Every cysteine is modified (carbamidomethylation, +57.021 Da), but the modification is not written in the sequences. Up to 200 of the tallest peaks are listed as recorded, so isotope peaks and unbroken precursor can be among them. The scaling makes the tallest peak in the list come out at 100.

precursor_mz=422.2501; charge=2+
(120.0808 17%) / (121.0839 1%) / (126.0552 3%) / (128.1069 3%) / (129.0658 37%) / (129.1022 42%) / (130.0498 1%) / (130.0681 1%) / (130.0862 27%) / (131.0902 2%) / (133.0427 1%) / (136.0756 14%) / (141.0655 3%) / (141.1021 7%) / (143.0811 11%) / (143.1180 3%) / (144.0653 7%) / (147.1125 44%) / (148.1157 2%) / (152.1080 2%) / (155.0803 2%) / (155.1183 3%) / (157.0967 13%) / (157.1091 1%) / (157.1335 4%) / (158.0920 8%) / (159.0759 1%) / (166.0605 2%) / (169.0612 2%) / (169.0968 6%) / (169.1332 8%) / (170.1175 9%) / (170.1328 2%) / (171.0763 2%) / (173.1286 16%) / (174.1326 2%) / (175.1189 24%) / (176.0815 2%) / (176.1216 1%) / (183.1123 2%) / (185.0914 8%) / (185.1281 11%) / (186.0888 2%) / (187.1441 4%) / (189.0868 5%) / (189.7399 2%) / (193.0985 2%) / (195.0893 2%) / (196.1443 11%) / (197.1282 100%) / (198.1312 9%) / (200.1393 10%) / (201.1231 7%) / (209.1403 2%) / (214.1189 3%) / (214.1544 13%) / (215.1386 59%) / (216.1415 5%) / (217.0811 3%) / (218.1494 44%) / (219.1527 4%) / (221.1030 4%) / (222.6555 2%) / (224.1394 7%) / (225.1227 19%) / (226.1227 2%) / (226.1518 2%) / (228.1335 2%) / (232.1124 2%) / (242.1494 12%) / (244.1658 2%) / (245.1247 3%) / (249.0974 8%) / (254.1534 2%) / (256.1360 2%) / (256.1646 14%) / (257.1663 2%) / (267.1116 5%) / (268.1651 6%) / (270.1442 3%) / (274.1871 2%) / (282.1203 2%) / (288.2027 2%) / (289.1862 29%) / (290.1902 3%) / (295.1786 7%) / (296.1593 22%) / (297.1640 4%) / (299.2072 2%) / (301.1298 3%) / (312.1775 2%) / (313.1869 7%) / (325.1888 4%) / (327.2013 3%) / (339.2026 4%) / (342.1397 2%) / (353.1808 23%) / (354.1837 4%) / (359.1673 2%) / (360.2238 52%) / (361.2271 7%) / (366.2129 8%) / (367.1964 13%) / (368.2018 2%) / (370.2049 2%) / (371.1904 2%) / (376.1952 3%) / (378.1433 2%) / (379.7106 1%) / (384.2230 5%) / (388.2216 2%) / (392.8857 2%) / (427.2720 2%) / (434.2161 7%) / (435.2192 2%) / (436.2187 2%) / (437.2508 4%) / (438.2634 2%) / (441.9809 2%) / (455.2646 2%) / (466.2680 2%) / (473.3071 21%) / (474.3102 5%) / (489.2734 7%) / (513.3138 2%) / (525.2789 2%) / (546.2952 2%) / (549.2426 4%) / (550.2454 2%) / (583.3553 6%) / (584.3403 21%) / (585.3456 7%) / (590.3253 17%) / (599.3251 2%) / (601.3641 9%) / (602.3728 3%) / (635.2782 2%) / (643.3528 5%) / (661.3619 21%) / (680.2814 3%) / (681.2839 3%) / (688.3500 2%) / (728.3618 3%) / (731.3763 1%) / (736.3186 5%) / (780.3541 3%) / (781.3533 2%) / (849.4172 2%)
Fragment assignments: y1 147.1125, y2 218.1494, y3 289.1862, y4 360.2238, y5 473.3071, y6 601.3641, b3 371.1904, y1-H2O 129.1022, y1-NH3 130.0862, y2-H2O 200.1393, y2-NH3 201.1231, y6-NH3 584.3403, b2-H2O 225.1227, b3-H2O 353.1808, b4-H2O 466.2680, a2 215.1386, AAA internal 214.1189, IAA internal 256.1646, QIA internal 313.1869, IAAA internal 327.2013, QIAA internal 384.2230, y1-NH3 13C 131.0902, y1 13C 148.1157, a2 13C 216.1415, y2 13C 219.1527, IAA internal 13C 257.1663, y3 13C 290.1902, b3-H2O 13C 354.1837, y4 13C 361.2271, y5 13C 474.3102, y6-NH3 13C 585.3456, y6 13C 602.3728
Peptide matches: {"EIQIAAAK": "99%"}
Modified residues: none; Molecular formula: C37H66N10O12; Calculated mass: 842.4862 Da; Source protein: DNA-binding protein HU-beta (hupB, B4EU56); Residues: 68-75; Residues whose order the peaks leave open: E1-I2

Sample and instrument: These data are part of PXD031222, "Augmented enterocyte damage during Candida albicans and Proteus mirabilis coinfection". The study covers Candida albicans and Proteus mirabilis HI4320. The sample: strain: HI4320; medium: KBM cell culture medium; treatment: none (unconditioned medium); time: 5 h. Digestion: trypsin. What were the spectra measured on? Q Exactive HF.